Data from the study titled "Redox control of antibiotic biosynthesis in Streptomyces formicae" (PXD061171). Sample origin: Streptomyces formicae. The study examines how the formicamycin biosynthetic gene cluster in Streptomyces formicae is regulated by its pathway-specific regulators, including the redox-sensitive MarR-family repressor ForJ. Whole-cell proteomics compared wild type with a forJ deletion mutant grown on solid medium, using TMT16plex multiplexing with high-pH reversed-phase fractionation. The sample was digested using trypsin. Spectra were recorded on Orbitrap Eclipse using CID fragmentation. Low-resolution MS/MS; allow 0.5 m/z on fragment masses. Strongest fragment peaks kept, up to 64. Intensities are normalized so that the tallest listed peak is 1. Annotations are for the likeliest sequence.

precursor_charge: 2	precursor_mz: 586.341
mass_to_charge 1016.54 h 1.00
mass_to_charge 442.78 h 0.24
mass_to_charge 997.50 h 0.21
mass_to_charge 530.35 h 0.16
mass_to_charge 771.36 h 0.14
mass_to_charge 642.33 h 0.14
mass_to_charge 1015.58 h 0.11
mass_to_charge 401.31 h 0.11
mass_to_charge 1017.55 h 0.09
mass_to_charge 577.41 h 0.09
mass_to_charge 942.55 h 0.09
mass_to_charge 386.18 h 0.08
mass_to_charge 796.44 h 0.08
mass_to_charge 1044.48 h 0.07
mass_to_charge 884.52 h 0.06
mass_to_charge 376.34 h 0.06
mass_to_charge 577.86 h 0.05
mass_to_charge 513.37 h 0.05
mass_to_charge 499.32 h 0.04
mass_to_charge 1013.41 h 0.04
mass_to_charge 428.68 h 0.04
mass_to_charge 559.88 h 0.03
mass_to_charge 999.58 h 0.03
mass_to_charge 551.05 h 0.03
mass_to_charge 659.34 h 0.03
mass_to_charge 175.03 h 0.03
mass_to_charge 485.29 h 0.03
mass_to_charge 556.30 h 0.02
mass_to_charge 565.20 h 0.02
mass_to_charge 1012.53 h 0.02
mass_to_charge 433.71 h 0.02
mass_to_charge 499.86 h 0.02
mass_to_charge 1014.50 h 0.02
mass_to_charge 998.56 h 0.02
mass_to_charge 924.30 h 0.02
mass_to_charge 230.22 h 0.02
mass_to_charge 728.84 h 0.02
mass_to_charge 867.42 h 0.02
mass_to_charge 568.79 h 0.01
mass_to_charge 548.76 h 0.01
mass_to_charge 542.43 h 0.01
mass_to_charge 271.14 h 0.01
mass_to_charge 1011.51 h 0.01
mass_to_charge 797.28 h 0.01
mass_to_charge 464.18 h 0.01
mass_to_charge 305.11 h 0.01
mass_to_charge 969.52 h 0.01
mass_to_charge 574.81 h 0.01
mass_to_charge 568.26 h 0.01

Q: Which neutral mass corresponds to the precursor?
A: The neutral mass is 1170.667 Da, from (m/z − 1.00728) × 2.

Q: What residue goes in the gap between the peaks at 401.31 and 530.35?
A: Delta = 129.04; match: glutamate (E) (residue mass 129.04).

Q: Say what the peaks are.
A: 175.03 y1, 401.31 y3, 530.35 y4, 659.34 y5, 796.44 y6, 376.34 b1, 513.37 b2, 642.33 b3, 771.36 b4, 386.18 b4^2, 884.52 b5, 442.78 b5^2, 997.50 b6, 499.32 b6^2, 485.29 a2, 577.41 precursor-H2O^2, 797.28 y6 M+1, 998.56 b6 M+1

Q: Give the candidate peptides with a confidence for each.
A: (tmtpro)-AHEELIR, 0.99

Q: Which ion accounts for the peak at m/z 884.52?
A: What appears at m/z 884.52 is b5, namely the first 5 residues (AHEEL), charge 1+.

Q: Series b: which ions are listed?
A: b1, b2, b3, b4, b5 and b6.

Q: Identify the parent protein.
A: Antibiotic biosynthesis monooxygenase domain protein (KY5_6673, A0A291QJ06), residues 34 to 40.